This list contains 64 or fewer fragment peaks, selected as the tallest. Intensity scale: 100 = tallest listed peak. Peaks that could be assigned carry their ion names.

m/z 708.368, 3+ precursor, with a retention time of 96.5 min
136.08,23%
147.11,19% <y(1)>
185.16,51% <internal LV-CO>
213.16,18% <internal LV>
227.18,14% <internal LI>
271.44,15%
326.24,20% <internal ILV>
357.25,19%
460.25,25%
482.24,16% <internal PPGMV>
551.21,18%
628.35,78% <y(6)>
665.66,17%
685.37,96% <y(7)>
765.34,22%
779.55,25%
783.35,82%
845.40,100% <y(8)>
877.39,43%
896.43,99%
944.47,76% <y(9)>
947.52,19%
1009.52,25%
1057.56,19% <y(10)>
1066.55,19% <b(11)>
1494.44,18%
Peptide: GLPGPSDDTLILVC(+57.02)GPPGMVK, fairly high
Modified residues: carbamidomethylation on C14
Calculated monoisotopic mass: 2122.0802 Da
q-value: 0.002
Organism: Cajanus cajan
Neutral mass: 2122.082 Da
Order taken from the database: G1-I11, P16-V20

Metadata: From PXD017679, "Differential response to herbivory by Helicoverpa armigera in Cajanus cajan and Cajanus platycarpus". Organism: Cajanus cajan. Sample details: material: leaf. Proteins were subjected to digestion with trypsin. The measurements were made on Q Exactive HF.